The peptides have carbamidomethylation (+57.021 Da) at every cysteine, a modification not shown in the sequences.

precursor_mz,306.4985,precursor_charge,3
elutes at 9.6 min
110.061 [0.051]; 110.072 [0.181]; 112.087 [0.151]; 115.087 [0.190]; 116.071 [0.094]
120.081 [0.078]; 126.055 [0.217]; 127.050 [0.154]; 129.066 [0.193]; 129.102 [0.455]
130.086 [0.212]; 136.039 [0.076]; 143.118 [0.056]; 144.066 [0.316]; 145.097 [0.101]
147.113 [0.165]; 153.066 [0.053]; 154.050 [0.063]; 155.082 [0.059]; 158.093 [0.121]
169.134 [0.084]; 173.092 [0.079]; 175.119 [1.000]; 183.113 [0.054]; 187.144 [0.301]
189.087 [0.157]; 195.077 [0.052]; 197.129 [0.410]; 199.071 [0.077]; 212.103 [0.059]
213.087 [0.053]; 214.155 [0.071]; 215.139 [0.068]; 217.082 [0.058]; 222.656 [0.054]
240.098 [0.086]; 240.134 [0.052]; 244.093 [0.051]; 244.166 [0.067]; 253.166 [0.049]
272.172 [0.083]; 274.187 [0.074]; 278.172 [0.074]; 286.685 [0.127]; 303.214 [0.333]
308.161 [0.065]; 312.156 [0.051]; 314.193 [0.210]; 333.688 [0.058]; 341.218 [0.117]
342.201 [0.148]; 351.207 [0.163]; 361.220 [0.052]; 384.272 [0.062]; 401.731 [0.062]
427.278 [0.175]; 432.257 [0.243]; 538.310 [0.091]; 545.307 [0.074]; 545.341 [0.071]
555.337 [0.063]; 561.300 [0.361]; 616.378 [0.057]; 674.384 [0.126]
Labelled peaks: 175.119 = y1 +R, 222.656 = y3++ +LR, 286.685 = y4++ +Q, 351.207 = y5++ +E, 401.731 = y6++ +T, 217.082 = b2 +DT, 158.093 = y1-NH3, 314.193 = y2-NH3, 427.278 = y3-NH3, 555.337 = y4-NH3, 278.172 = y4-NH3++, 342.201 = y5-H2O++, 199.071 = b2-H2O, 189.087 = a2, 112.087 = imm. R-NH3
Call: DTEQLRR
P(correct): 0.99
Chemical formula: C36H64N14O14
Calculated mass: 916.4726 Da
Precursor mass error: +1.1 ppm
Matched intensity: 30%
Cleavages seen: 5 of 6
Protein: Cingulin (Cgn, P59242)
Position in protein: 513-519
Protein's organism: Mus musculus
Measured neutral mass: 916.474 Da
Residues whose order the peaks leave open: L5-R6

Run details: This one is from Mus musculus. Protease for the digest: trypsin. MS instrument: Q Exactive HF | fragmentation: HCD.